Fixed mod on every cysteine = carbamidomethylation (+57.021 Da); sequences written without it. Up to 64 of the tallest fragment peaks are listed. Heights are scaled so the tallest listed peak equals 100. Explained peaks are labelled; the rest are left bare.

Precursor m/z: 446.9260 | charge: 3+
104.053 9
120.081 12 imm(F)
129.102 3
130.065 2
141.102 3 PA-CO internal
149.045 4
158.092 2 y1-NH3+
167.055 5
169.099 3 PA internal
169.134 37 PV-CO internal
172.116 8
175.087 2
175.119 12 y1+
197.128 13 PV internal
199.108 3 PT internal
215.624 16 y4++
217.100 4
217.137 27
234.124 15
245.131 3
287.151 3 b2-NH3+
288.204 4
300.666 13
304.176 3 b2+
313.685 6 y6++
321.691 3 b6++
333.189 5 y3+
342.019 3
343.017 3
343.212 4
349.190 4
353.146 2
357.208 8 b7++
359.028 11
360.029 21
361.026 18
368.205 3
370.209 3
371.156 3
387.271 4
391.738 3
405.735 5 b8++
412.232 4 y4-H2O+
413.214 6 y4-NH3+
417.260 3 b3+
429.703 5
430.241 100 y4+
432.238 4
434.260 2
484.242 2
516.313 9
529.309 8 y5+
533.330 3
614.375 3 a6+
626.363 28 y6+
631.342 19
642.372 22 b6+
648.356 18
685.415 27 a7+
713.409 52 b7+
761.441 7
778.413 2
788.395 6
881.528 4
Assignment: FRIPAGAPVPTGR
Reliability: 99%
Modifications: none | Molecular formula: C61H99N19O15 | Calculated monoisotopic mass: 1337.7568 Da | Error: -0.5 ppm | Share of listed intensity explained: 60% | Backbone bonds with an ion: 8 of 12 | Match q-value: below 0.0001 | Protein match: NADH-quinone oxidoreductase subunit B (nuoB, Q0RRW7) | Position in protein: 200-212 | Species: Frankia alni | Order not shown by the fragments: F1-R2, P4-G6, T11-G12
Apparently also in the isolation window: NFDEVLR (2+, m/z 446.73): y2+ 288.204, y3+ 387.271, y4+ 516.313, y5+ 631.342, y6+ 778.413

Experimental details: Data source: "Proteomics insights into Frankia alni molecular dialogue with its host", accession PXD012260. Species sampled: Frankia alni ACN14a. Proteolysis: trypsin. MS used: Q Exactive.